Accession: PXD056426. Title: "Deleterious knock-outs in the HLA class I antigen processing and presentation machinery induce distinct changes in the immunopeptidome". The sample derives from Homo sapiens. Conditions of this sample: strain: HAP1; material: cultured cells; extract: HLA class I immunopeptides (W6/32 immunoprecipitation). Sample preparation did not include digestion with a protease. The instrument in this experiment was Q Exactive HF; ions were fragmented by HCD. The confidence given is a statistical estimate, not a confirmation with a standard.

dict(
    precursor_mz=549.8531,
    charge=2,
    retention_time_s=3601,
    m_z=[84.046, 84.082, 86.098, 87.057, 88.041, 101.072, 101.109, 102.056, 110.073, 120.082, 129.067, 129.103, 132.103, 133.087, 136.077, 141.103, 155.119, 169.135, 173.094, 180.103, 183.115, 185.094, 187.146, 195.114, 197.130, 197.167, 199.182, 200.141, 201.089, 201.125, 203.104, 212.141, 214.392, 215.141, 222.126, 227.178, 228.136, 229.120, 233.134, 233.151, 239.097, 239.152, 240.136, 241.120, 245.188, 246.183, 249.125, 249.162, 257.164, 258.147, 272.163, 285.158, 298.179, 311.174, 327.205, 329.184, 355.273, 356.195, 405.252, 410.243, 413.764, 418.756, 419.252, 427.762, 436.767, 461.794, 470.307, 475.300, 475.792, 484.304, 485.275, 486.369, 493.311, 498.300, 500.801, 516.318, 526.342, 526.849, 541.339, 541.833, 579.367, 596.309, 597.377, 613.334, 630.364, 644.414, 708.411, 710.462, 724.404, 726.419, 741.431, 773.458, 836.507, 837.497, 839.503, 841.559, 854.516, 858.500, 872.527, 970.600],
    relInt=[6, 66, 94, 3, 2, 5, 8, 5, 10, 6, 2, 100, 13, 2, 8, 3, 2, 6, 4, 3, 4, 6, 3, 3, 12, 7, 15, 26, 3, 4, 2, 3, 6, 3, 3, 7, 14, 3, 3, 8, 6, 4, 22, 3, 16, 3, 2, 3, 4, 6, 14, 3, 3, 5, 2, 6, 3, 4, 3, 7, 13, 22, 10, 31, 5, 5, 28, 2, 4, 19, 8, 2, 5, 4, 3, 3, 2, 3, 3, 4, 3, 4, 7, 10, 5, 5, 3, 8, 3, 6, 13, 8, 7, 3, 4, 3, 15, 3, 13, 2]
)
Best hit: KEAGVQKLIL
Assignment confidence: 99%
Modifications: none
Bonds covered: 8 of 9
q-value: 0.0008
Protein: Sterol-4-alpha-carboxylate 3-dehydrogenase, decarboxylating (NSDHL, Q15738)
Protein's organism: Homo sapiens
Order not fixed by the main ion series: G4-V5
Annotated peaks: y1 = 132.103, y2 = 245.188, y4 = 486.369, y8 = 841.559, y9 = 970.600, b2 = 258.147, b3 = 329.184, b5 = 485.275, b6 = 613.334, b7 = 741.431, b8 = 854.516, b8^2 = 427.762, b9^2 = 484.304, y2-18 = 227.178, b2-18 = 240.136, b2-17 = 241.120, b3-18 = 311.174, b6-17 = 596.309, b7-17 = 724.404, b8-18 = 836.507, b8-17 = 837.497, b8-18^2 = 418.756, b8-17^2 = 419.252, b9-18^2 = 475.300, b9-17^2 = 475.792, a1 = 101.109, precursor-17^2 = 541.339, int AGV = 228.136, int GVQ = 285.158, int KLI = 355.273, int AGVQ = 356.195, imm. E-18 = 84.046, imm. K-17 = 84.082, imm. L/I = 86.098, imm. Q = 101.072, imm. E = 102.056